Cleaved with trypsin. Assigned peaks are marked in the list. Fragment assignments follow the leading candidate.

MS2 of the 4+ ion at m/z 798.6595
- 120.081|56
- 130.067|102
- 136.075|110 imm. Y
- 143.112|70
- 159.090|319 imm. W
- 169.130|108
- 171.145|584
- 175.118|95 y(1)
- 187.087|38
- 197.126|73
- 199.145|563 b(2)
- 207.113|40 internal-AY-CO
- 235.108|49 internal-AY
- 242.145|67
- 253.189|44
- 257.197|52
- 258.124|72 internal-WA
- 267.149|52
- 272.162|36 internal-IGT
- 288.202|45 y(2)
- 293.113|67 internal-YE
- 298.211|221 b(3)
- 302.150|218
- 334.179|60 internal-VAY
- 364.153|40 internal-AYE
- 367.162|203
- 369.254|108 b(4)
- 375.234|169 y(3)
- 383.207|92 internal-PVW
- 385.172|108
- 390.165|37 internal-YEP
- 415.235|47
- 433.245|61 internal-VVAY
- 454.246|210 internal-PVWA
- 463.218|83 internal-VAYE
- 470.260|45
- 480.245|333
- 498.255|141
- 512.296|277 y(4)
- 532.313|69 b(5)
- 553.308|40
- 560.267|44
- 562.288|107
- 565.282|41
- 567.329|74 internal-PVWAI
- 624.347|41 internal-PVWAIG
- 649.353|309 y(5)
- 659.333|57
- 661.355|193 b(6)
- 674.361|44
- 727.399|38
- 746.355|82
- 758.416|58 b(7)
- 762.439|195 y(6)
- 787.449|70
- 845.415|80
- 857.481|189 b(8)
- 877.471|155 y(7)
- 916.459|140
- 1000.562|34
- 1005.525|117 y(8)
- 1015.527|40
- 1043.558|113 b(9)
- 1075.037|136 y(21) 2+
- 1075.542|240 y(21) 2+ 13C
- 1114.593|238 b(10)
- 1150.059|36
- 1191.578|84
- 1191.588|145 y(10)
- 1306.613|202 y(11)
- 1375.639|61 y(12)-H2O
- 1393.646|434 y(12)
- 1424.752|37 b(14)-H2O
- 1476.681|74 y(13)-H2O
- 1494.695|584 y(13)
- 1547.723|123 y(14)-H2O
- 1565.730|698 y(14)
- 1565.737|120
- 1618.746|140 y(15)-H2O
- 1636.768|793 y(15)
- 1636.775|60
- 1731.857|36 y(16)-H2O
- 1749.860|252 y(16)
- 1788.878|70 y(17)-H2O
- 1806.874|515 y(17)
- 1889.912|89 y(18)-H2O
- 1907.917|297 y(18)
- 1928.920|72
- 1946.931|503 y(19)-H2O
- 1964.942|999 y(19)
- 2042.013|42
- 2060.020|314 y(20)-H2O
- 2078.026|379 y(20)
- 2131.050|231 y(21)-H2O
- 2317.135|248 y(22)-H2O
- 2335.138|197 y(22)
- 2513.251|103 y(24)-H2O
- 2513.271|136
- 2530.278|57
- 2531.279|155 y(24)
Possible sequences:
  VVVAYEPVWAIGTGLAATSDDAQDIHHSIR	99%
PTMs: none
Precursor error: +1.3 ppm
Share of listed intensity explained: 77%
Backbone bonds with an ion: 27 of 29
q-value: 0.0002
Neutral mass: 3190.609 Da